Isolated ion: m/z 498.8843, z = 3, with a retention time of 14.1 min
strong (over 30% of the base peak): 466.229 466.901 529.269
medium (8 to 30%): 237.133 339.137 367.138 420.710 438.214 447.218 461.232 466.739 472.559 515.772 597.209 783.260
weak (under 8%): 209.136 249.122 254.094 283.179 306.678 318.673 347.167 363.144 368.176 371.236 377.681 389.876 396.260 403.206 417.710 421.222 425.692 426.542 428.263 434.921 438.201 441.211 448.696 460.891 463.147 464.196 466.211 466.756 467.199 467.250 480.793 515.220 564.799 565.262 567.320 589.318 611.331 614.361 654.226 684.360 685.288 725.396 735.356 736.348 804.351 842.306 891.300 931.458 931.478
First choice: GGDHVPVS(ph)HEQPR
P(correct): 0.90
Modified residues: phosphorylation on S8; Formula: C59H92N21O23P; Calculated mass: 1493.6413 Da; Precursor mass error: -6.8 ppm; Share of listed intensity explained: 34%; Cleavages seen: 3 of 12; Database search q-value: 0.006; From protein: Solute carrier family 38 member 10 (SLC38A10, Q9HBR0); Taxon: Homo sapiens; Neutral mass: 1493.631 Da
Peak annotations: {"b4": 367.138, "y6-H3PO4++": 368.176, "y7-H3PO4++": 417.710, "b5": 466.211, "precursor-H3PO4+++": 466.229, "y8++": 515.220, "y9-H3PO4++": 515.772, "y4": 529.269, "y6-H3PO4": 735.356, "y8-H3PO4": 931.478}

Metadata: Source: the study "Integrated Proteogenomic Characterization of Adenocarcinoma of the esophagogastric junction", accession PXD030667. The sample analysed here came from Homo sapiens. Digested with trypsin. Mass spectrometer: autoflex.